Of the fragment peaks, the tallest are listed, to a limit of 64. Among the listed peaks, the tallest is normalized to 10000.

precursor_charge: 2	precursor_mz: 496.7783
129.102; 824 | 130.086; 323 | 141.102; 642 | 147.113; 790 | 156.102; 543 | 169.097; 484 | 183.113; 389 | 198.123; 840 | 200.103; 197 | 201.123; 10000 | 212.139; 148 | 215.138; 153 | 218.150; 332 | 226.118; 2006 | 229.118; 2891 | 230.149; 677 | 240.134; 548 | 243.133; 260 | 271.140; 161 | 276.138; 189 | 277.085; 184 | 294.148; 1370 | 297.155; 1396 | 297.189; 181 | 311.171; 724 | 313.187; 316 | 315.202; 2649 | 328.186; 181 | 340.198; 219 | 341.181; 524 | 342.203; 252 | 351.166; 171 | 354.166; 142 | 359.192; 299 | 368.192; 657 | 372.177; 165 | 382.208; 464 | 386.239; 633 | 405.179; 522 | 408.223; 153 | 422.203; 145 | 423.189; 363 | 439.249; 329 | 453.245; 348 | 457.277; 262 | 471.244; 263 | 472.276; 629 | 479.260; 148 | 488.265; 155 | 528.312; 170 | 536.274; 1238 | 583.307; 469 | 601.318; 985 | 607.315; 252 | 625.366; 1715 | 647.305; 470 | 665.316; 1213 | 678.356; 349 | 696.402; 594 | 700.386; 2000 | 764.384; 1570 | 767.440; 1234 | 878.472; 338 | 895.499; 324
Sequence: PQAAPAAAPAK
Match confidence: very high, 99%
Monoisotopic mass: 991.5451 Da
Precursor mass error: -3.1 ppm
Explained intensity: 60%
Measured neutral mass: 991.542 Da
Peaks accounted for:
129.102; 824 (y(1)-18) | 130.086; 323 (y(1)-17) | 141.102; 642 (AP-28 internal) | 147.113; 790 (y(1)) | 156.102; 543 (?) | 169.097; 484 (AP internal) | 183.113; 389 (?) | 198.123; 840 (a(2)) | 200.103; 197 (QA internal) | 201.123; 10000 (y(2)-17) | 212.139; 148 (?) | 215.138; 153 (?) | 218.150; 332 (y(2)) | 226.118; 2006 (b(2)) | 229.118; 2891 (?) | 230.149; 677 (?) | 240.134; 548 (AAP internal) | 243.133; 260 (?) | 271.140; 161 (QAA internal) | 276.138; 189 (?) | 277.085; 184 (?) | 294.148; 1370 (?) | 297.155; 1396 (b(3)) | 297.189; 181 (?) | 311.171; 724 (AAPA internal) | 313.187; 316 (y(7)^2+) | 315.202; 2649 (y(3)) | 328.186; 181 (?) | 340.198; 219 (a(4)) | 341.181; 524 (?) | 342.203; 252 (?) | 351.166; 171 (b(4)-17) | 354.166; 142 (?) | 359.192; 299 (?) | 368.192; 657 (b(4)) | 372.177; 165 (?) | 382.208; 464 (?) | 386.239; 633 (y(4)) | 405.179; 522 (?) | 408.223; 153 (PAAAP internal) | 422.203; 145 (?) | 423.189; 363 (?) | 439.249; 329 (?) | 453.245; 348 (?) | 457.277; 262 (y(5)) | 471.244; 263 (?) | 472.276; 629 (?) | 479.260; 148 (PAAAPA internal) | 488.265; 155 (parent-17^2+) | 528.312; 170 (y(6)) | 536.274; 1238 (?) | 583.307; 469 (?) | 601.318; 985 (?) | 607.315; 252 (b(7)) | 625.366; 1715 (y(7)) | 647.305; 470 (?) | 665.316; 1213 (?) | 678.356; 349 (b(8)) | 696.402; 594 (y(8)) | 700.386; 2000 (?) | 764.384; 1570 (?) | 767.440; 1234 (y(9)) | 878.472; 338 (y(10)-17) | 895.499; 324 (y(10))

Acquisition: The material is from Marchantia polymorpha. Peptides were produced with trypsin as the protease. MS instrument: Orbitrap Exploris 480 | fragmentation: HCD.